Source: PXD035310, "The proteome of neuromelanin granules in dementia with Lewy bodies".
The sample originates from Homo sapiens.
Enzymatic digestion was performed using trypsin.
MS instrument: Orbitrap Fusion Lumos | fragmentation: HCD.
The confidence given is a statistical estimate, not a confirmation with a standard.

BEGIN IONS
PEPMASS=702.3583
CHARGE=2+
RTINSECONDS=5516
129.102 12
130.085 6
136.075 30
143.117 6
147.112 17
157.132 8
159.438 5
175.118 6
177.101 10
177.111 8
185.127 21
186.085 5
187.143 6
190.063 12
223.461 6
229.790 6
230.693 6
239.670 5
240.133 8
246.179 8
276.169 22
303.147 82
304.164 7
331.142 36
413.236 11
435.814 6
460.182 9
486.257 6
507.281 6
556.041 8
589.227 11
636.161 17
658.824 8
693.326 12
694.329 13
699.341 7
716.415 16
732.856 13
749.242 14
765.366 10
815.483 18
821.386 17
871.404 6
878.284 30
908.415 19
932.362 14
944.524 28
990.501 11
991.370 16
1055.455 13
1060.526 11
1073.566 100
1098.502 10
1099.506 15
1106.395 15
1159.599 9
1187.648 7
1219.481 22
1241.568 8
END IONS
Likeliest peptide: (cam)-C(cam)LEEVEDLIVK (fair)
Peak annotations: 147.112 = y(1), 246.179 = y(2), 716.415 = y(6), 815.483 = y(7), 944.524 = y(8), 1073.566 = y(9), 331.142 = b(2), 460.182 = b(3), 589.227 = b(4), 932.362 = b(7), 129.102 = y(1)-H2O, 130.085 = y(1)-NH3, 190.063 = a(1), 303.147 = a(2)